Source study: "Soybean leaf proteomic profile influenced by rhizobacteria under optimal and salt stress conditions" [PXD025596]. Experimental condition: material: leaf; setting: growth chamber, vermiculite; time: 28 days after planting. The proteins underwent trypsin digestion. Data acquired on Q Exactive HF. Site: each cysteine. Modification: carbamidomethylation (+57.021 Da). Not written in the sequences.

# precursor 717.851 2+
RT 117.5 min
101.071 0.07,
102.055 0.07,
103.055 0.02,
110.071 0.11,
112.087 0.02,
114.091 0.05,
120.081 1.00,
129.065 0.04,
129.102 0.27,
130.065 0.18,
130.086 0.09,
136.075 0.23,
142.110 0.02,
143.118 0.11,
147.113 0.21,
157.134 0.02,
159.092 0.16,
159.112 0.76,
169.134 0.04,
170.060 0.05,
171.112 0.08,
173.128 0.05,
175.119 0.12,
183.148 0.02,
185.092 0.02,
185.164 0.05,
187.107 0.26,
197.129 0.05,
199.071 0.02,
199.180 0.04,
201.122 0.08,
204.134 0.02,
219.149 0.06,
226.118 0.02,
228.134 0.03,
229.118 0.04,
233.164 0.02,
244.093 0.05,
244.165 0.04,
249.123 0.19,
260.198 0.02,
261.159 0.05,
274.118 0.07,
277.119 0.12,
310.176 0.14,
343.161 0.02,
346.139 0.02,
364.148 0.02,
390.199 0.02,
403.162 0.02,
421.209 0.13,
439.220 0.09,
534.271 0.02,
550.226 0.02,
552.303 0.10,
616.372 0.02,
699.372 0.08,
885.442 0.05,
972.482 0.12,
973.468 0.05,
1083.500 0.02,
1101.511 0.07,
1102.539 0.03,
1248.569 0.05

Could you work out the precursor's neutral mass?
Result 1433.687 Da; calc: (m/z − 1.00728) × 2.

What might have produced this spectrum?
SVFESWFIEYK (prob. 0.99)

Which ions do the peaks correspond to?
imm(E): 102.055
imm(F): 120.081
y1-H2O+: 129.102
y1-NH3+: 130.086
imm(Y): 136.075
y1+: 147.113
imm(W): 159.092
a2+: 159.112
b2+: 187.107
FI-CO internal: 233.164
FE-CO internal: 249.123
FI internal: 261.159
SW internal: 274.118
FE internal: 277.119
y2+: 310.176
FES-H2O internal: 346.139
FES internal: 364.148
FIE internal: 390.199
ESW internal: 403.162
y3-H2O+: 421.209
y3+: 439.220
SWFI internal: 534.271
FESW internal: 550.226
y4+: 552.303
y5+: 699.372
y6+: 885.442
y7+: 972.482
y8-H2O+: 1083.500
y8+: 1101.511